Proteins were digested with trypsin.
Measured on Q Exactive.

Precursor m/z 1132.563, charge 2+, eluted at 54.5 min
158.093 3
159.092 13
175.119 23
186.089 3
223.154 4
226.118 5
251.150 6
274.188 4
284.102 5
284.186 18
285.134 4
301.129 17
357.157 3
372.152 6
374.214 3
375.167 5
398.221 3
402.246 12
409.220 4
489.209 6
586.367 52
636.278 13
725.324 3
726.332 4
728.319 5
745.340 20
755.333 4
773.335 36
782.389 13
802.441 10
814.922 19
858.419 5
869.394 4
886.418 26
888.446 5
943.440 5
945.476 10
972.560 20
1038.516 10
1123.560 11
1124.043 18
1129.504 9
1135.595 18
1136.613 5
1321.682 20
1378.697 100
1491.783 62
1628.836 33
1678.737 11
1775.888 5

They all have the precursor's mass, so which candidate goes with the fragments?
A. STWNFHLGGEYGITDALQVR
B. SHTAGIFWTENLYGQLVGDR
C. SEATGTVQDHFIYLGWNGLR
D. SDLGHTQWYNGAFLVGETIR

Option A, STWNFHLGGEYGITDALQVR. Number of matched b and y ions: 23 for A, 1 for B, 2 for C and 1 for D.

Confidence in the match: secure, 99%
Explained peaks:
| m/z | ion |
|---|---|
| 175.119 | y1+ |
| 274.188 | y2+ |
| 402.246 | y3+ |
| 586.367 | y5+ |
| 802.441 | y7+ |
| 1135.595 | y10+ |
| 1321.682 | y12+ |
| 1378.697 | y13+ |
| 1491.783 | y14+ |
| 1628.836 | y15+ |
| 814.922 | y15++ |
| 1775.888 | y16+ |
| 888.446 | y16++ |
| 945.476 | y17++ |
| 1038.516 | y18++ |
| 375.167 | b3+ |
| 489.209 | b4+ |
| 636.278 | b5+ |
| 773.335 | b6+ |
| 886.418 | b7+ |
| 943.440 | b8+ |
| 1129.504 | b10+ |
| 1678.737 | b15+ |
| 158.093 | y1-NH3+ |
| 357.157 | b3-H2O+ |
| 755.333 | b6-H2O+ |
| 869.394 | b7-NH3+ |
| 745.340 | a6+ |
| 858.419 | a7+ |
| 1123.560 | parent-H2O++ |
| 1124.043 | parent-NH3++ |
| 223.154 | int(HL-CO) |
| 251.150 | int(HL) |
| 285.134 | int(FH) |
| 301.129 | int(WN) |
| 398.221 | int(FHL) |
| 159.092 | immonium W |